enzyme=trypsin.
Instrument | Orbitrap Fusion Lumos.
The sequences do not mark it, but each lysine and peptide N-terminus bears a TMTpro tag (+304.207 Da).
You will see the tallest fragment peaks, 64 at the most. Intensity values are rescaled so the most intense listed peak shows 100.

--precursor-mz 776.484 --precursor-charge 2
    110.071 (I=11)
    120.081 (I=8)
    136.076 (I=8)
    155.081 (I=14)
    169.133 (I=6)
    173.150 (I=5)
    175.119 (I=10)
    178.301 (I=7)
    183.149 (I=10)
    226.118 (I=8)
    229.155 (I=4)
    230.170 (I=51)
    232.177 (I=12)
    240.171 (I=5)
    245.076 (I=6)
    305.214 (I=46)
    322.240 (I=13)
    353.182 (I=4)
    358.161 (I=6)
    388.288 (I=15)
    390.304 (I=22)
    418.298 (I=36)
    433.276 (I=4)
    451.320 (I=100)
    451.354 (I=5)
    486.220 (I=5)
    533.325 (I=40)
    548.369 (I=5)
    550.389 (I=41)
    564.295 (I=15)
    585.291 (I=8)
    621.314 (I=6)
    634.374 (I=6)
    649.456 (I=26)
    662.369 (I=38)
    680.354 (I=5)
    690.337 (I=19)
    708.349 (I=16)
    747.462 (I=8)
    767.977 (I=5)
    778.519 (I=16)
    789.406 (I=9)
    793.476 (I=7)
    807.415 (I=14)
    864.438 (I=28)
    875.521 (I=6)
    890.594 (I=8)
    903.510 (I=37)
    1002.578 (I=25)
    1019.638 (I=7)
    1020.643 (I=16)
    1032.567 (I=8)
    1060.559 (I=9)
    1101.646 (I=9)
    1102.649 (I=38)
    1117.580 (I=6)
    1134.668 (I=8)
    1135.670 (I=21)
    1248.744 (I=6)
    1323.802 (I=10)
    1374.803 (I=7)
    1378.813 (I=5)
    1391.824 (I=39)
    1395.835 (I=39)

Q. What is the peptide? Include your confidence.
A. IDELQVVK
How sure: confident, 99%

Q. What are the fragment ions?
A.
y(1) 451.32
y(2) 550.39
y(3) 649.46
y(5) 890.59
y(6) 1019.64
y(7) 1134.67
b(1) 418.30
b(2) 533.33
b(3) 662.37
b(5) 903.51
b(6) 1002.58
b(7) 1101.65
a(1) 390.30
a(3) 634.37
a(5) 875.52
precursor-NH3++ 767.98
DEL internal 358.16
DELQ internal 486.22
tag ion 305.21

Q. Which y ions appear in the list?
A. y1, y2, y3, y5, y6 and y7.

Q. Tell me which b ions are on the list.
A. b1, b2, b3, b5, b6 and b7.